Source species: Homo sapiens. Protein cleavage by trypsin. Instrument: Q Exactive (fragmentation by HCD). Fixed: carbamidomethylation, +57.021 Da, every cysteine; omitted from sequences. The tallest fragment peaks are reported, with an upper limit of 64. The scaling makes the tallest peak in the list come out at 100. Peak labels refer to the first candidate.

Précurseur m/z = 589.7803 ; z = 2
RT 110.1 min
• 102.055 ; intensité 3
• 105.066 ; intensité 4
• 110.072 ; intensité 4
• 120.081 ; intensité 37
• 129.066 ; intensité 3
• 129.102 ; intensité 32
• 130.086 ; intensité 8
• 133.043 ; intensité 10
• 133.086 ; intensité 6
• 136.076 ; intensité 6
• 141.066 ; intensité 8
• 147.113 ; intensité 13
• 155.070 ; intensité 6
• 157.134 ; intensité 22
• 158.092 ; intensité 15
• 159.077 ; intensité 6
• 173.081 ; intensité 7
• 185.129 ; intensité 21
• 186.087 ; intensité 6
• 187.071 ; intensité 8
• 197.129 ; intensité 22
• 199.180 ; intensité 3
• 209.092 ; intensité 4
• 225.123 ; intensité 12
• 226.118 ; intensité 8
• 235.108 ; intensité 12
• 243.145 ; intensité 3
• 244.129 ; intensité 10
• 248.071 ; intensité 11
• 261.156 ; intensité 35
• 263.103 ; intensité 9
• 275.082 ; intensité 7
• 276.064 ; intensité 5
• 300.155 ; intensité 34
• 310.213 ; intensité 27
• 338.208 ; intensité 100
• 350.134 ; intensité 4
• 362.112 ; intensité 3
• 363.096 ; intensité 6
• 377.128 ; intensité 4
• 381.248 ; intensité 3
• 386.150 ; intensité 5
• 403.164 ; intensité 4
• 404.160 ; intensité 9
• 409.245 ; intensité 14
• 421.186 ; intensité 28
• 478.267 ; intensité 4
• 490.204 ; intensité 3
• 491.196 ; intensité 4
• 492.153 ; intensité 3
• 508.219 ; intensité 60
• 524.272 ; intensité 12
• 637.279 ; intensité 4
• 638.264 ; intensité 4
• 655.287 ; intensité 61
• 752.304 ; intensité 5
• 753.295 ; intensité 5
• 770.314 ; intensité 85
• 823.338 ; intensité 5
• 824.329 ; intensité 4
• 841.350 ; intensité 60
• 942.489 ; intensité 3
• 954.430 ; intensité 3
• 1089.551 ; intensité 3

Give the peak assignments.
m/z 338.208: b3
m/z 770.314: y6
m/z 655.287: y5
m/z 841.350: y7
m/z 508.219: y4
m/z 120.081: F immonium
m/z 261.156: y2
m/z 300.155: internal LAD
m/z 129.102: y1-H2O
m/z 421.186: y3
m/z 310.213: a3
m/z 157.134: internal LA-CO
m/z 197.129: a2
m/z 185.129: internal LA
m/z 409.245: b4
m/z 147.113: y1
m/z 235.108: internal FS
m/z 225.123: b2
m/z 524.272: b5
m/z 248.071: internal SC
m/z 244.129: y2-NH3
m/z 133.043: C(cam) immonium
m/z 404.160: y3-NH3
m/z 263.103: internal DF
m/z 187.071: internal AD
m/z 130.086: y1-NH3
m/z 275.082: internal CN
m/z 159.077: internal AD-CO
m/z 752.304: y6-H2O
m/z 753.295: y6-NH3
m/z 823.338: y7-H2O
m/z 824.329: y7-NH3
m/z 637.279: y5-H2O
m/z 350.134: internal DFS
m/z 491.196: y4-NH3
m/z 638.264: y5-NH3
m/z 362.112: internal SCN
m/z 381.248: a4
m/z 954.430: y8
m/z 490.204: y4-H2O
m/z 243.145: y2-H2O

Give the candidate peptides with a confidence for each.
(-17.03)-QLLADFSCNK
Confidence: 99%
Could also be: none found

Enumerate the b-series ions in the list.
b2, b3, b4 and b5.

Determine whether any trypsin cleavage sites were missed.
Missed cleavages: none.